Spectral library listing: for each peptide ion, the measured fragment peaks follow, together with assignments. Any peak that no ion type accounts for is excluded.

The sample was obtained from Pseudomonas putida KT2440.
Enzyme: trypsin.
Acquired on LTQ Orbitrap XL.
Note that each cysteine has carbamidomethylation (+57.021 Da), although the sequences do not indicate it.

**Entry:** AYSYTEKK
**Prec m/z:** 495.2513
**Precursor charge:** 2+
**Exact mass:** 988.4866
|mz|rel_int|Ion|
|:---|:---|:---|
|84.081|12.4|imm. K-NH3|
|129.102|32.7|y1-H2O|
|136.075|69.3|imm. Y|
|147.112|11.3|y1|
|207.112|100.0|a2|
|235.107|20.6|b2|
|275.207|12.9|y2|
|378.200|1.6|y6++|
|459.731|11.1|y7++|
|505.299|4.4|y4|
|668.362|6.5|y5|
|755.391|53.4|y6|
Conf.: confident, 99%

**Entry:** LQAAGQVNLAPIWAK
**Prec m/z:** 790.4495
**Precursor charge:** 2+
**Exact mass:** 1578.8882
|mz|rel_int|Ion|
|:---|:---|:---|
|129.102|21.0|y1-H2O|
|225.121|5.2|b2-NH3|
|242.149|96.9|b2|
|313.186|58.6|b3|
|404.227|19.3|y3|
|614.364|100.0|y5|
|685.399|31.3|y6|
|912.524|40.0|y8|
|1011.601|30.2|y9|
|1196.671|37.3|y11|
|1267.712|19.0|y12|
|1338.753|36.0|y13|
Conf.: confident, 99%